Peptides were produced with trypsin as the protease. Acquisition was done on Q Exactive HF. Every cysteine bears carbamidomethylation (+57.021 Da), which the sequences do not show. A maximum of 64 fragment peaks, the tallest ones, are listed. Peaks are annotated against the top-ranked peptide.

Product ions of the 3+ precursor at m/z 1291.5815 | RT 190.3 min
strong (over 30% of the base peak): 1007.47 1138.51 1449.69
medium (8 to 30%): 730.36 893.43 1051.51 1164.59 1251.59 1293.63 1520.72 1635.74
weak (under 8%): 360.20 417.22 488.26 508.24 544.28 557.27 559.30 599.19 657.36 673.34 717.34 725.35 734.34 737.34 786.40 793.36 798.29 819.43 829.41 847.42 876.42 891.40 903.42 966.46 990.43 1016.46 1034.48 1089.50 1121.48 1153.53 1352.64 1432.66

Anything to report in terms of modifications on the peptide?
No, nothing to report.

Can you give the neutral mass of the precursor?
First m/z − 1.00728, then × 3: 3871.723 Da.

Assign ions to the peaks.
360.20 → y3+
417.22 → y4+
488.26 → y5+
559.30 → y6+
673.34 → y7+
730.36 → y8+
893.43 → y9+
1007.47 → y10+
1138.51 → y11+
1251.59 → y12+
1352.64 → y13+
1449.69 → y14+
725.35 → y14++
1520.72 → y15+
1635.74 → y16+
508.24 → b4+
734.34 → b6+
847.42 → b7+
1051.51 → b9+
1164.59 → b10+
1293.63 → b11+
990.43 → b17++
1121.48 → y11-NH3+
1432.66 → y14-NH3+
829.41 → b7-H2O+
1034.48 → b9-NH3+
819.43 → a7+
544.28 → int(PELGF)
557.27 → int(PTLMN)
657.36 → int(PELGFI)

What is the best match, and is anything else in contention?
SKYEPELGFIEAEQDENEEDAPTLMNYGNAAGGQR
Chance of being right: 0.99
Lower-ranked matches: n/a

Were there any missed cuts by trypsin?
Yes, 1: after K2.

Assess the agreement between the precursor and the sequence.
m/z (calc) = 1291.5779; error = +2.8 ppm.

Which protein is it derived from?
Sortilin (TGVEG_290160, A0A125YTK3, Toxoplasma gondii), residues 932 to 966; it is shared, with other genes numbering 1.

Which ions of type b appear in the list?
b4, b6, b7, b9, b10, b11 and b17.